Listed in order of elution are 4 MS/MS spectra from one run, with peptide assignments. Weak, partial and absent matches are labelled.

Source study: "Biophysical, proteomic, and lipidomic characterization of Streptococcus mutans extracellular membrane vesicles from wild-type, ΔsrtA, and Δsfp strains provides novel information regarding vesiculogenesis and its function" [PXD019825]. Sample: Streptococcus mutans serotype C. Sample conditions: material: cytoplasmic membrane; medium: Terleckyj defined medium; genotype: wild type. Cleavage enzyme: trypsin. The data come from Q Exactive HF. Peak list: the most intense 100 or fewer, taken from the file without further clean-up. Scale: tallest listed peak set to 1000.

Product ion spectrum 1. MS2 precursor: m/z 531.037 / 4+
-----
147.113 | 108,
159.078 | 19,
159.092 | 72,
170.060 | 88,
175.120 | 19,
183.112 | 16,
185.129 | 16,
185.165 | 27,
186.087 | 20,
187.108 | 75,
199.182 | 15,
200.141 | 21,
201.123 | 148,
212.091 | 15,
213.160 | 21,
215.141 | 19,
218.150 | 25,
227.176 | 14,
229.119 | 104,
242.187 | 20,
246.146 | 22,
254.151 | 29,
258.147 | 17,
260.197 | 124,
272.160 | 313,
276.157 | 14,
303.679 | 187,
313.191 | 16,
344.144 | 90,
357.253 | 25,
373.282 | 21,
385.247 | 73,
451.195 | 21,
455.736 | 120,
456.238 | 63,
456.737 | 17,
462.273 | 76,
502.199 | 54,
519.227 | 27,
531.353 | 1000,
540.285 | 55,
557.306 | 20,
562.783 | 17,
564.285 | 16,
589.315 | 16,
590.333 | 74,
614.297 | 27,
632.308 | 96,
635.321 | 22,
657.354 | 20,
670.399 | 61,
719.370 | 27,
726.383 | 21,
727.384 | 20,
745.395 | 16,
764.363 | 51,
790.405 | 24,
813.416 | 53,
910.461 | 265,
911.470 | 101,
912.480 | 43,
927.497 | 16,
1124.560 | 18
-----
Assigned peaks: 147.113 (y1); 159.092 (W immonium); 258.147 (y2-H2O); 276.157 (y2); 344.144 (int DID); 451.195 (int PSHE); 455.736 (y8++); 456.238 (y8++ isotope); 456.737 (y8++ 2nd isotope); 540.285 (b4-NH3); 557.306 (b4); 562.783 (y10++); 589.315 (y5); 670.399 (b5); 726.383 (y6); 727.384 (y6 isotope); 813.416 (y7); 910.461 (y8); 911.470 (y8 isotope); 912.480 (y8 2nd isotope); 1124.560 (y10)
Sequence: WLKELVDIDVPSHELAEK, probability 0.99
Molecular formula: C97H153N23O30 | Calculated mass: 2120.1154 Da | Protein's organism: Streptococcus mutans

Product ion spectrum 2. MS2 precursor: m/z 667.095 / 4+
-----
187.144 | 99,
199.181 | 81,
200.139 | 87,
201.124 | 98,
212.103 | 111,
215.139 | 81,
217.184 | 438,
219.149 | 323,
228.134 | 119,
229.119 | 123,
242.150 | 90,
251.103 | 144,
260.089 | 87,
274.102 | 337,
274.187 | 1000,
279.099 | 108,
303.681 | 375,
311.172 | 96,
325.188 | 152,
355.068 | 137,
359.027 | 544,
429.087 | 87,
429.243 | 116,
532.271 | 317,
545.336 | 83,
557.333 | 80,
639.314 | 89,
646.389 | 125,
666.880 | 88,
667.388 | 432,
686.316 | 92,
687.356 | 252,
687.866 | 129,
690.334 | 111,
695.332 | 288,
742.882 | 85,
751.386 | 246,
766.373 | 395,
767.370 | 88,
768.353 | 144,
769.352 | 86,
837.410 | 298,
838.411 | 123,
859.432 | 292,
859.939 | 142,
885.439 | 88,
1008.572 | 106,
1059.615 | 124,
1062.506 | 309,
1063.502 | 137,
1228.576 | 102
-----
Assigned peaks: 219.149 (a2); 228.134 (int GGL); 274.187 (y2); 687.356 (y13++); 742.882 (y14-NH3++); 751.386 (y14++)
Sequence: VFGGLTLLDTM[+15.9949]QSQSGVEAIRGDVR, probability 0.60

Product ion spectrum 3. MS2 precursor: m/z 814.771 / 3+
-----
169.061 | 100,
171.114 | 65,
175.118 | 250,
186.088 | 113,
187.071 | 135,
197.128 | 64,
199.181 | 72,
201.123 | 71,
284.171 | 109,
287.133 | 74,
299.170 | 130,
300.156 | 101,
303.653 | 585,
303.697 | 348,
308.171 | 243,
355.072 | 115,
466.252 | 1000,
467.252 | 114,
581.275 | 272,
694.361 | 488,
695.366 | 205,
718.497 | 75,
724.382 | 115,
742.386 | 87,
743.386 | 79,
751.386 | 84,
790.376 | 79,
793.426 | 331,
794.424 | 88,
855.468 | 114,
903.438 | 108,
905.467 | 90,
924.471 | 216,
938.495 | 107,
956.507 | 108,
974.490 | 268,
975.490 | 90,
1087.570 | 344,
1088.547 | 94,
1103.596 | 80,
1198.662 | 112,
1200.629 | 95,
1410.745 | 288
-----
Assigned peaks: 171.114 (b2); 284.171 (y2); 287.133 (int TGQ); 299.170 (int GQI); 308.171 (b3); 724.382 (b7-H2O); 742.386 (b7); 743.386 (b7 isotope); 790.376 (y6); 855.468 (b8); 938.495 (b9-H2O); 956.507 (b9); 974.490 (y8); 975.490 (y8 isotope); 1087.570 (y9)
Sequence: AVHIASYLTTGQIIALDLYDHK, probability 0.90
Molecular formula: C112H176N28O33 | Calculated mass: 2441.2955 Da | Protein's organism: Streptococcus mutans
Likely also present: EGLMTTIHAYTGDQMVLDGPHR (3+), giving 175.118 (y1); 187.071 (b2); 300.156 (b3); 466.252 (y4); 581.275 (y5); 694.361 (y6); 793.426 (y7); 924.471 (y8)

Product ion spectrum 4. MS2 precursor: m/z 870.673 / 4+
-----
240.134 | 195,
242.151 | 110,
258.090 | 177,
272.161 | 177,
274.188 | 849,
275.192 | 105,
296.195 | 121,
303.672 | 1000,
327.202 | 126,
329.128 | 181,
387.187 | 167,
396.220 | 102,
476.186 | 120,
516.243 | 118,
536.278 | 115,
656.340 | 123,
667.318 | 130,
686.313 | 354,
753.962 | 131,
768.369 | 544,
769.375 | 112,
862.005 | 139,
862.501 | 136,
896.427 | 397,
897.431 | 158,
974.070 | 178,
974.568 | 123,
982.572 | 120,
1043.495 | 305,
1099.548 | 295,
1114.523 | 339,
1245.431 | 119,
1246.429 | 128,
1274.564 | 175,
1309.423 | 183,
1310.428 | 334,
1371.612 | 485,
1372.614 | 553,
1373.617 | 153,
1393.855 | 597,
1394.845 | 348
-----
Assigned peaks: 258.090 (int PC[+57.0215]); 274.188 (y2); 275.192 (y2 isotope); 327.202 (b3); 329.128 (int PC[+57.0215]A); 396.220 (b4-H2O); 536.278 (y4); 667.318 (y5); 686.313 (y11++); 768.369 (y6); 769.375 (y6 isotope); 896.427 (y7); 897.431 (y7 isotope); 1043.495 (y8); 1114.523 (y9); 1274.564 (y10); 1371.612 (y11); 1372.614 (y11 isotope); 1373.617 (y11 2nd isotope)
Sequence: NVISLWDYEAFEKTEGLLPC[+57.0215]AFQTMFDVR, probability 0.90
Molecular formula: C159H235N37O47S2 | Calculated mass: 3478.6578 Da | Protein's organism: Streptococcus mutans